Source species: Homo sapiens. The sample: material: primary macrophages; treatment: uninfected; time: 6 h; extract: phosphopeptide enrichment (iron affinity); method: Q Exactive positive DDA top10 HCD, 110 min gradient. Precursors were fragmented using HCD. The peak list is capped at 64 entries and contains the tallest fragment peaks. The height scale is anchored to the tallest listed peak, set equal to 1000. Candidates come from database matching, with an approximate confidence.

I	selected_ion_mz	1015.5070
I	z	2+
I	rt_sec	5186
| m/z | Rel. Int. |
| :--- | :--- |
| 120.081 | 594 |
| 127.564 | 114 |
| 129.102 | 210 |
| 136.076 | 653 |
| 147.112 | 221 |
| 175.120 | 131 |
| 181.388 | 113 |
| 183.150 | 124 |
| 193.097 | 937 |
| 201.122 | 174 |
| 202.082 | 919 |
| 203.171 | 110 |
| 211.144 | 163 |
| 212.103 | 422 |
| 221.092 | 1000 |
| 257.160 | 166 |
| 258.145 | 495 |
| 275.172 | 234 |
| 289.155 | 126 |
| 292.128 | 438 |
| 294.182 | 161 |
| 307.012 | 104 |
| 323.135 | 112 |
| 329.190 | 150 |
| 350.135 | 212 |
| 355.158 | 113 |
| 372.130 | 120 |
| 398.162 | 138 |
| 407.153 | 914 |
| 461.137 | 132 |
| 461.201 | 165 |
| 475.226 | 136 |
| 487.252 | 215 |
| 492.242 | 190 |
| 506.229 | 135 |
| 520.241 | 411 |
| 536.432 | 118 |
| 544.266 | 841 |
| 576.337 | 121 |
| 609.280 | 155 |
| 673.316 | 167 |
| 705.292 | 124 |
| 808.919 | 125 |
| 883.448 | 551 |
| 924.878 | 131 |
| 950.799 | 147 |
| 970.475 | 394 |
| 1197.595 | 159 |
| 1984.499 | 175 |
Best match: GYADIVDVLNSPLEGPDQK, secure
PTMs: none
Calculated monoisotopic mass: 2029.0004 Da
Cleavages seen: 12 of 18
Observed mass: 2028.999 Da
Explained peaks:
ion	m/z
y1-18	129.102
imm Y	136.076
y1	147.112
int. PL-28	183.150
a2	193.097
int. NS	202.082
int. PL	211.144
b2	221.092
y2-18	257.160
y2-17	258.145
y2	275.172
b3	292.128
int. YAD	350.135
b4	407.153
y4	487.252
a5	492.242
b5	520.241
y5	544.266
y6	673.316
y8	883.448
y9	970.475
y11	1197.595